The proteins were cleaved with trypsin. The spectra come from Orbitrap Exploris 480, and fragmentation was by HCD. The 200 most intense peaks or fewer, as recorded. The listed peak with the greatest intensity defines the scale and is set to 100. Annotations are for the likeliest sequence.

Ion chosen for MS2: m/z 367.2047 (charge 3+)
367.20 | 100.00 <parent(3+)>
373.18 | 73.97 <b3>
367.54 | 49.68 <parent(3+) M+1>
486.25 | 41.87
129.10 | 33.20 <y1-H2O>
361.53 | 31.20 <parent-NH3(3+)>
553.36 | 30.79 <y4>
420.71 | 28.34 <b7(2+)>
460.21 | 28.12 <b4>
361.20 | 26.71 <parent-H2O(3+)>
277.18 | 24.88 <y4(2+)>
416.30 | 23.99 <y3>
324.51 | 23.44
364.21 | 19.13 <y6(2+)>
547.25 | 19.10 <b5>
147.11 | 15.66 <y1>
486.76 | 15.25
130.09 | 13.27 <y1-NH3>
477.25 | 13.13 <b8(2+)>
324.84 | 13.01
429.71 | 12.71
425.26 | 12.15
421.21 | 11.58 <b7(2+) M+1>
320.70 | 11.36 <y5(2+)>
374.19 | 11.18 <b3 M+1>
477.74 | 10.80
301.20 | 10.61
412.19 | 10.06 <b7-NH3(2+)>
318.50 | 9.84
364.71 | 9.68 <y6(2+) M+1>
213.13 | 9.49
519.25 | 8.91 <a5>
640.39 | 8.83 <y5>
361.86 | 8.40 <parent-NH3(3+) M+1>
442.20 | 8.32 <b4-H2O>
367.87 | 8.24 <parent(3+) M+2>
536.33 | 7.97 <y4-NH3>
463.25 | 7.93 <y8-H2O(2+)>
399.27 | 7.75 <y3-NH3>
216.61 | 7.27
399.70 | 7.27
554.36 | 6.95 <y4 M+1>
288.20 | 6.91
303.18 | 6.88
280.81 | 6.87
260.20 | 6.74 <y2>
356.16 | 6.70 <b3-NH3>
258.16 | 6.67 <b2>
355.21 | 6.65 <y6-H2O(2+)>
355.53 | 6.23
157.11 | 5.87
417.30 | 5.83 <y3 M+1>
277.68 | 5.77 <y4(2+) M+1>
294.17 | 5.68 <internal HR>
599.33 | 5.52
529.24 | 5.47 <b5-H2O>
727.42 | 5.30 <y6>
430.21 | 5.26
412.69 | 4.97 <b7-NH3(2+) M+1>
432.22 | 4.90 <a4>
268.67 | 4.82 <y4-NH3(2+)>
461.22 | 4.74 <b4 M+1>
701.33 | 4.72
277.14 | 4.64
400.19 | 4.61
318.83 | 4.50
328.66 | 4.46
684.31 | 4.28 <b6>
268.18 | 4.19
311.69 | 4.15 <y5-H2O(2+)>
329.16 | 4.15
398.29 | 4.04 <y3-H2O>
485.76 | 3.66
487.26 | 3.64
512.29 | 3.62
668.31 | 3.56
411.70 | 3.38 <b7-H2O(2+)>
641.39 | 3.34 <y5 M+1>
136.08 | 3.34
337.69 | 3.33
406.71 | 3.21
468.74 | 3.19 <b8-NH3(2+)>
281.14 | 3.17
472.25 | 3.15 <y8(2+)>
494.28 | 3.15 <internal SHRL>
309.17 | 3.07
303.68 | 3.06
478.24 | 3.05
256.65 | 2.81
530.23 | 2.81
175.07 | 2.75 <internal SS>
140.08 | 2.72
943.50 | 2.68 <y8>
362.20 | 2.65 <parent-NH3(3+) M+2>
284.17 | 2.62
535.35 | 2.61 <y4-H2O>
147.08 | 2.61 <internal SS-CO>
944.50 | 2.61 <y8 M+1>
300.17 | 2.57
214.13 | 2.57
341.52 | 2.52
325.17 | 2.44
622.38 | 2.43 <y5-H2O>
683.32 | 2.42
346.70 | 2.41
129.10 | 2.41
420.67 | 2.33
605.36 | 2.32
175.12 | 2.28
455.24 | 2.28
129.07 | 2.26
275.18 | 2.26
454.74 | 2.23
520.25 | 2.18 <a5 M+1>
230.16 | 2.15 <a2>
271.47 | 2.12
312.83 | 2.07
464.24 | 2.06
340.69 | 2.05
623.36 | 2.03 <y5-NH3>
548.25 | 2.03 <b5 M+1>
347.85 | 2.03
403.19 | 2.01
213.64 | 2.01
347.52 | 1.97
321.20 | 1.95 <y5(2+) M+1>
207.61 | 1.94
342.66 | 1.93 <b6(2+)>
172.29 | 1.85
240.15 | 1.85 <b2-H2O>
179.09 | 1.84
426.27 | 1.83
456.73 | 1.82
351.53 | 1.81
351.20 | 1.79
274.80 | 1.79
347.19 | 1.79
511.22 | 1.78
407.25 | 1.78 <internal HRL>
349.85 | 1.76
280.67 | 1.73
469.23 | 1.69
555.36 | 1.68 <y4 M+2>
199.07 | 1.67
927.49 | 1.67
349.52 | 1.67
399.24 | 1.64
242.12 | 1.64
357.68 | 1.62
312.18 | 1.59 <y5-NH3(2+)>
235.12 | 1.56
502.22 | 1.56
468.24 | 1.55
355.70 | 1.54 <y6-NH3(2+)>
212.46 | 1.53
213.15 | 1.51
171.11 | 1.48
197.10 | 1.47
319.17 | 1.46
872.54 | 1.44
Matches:
- RTDSSHRLK	confident, 99%
Modified residues: none
Chemical formula: C44H78N18O15
Monoisotopic mass: 1098.5894 Da
Precursor mass error: +2.6 ppm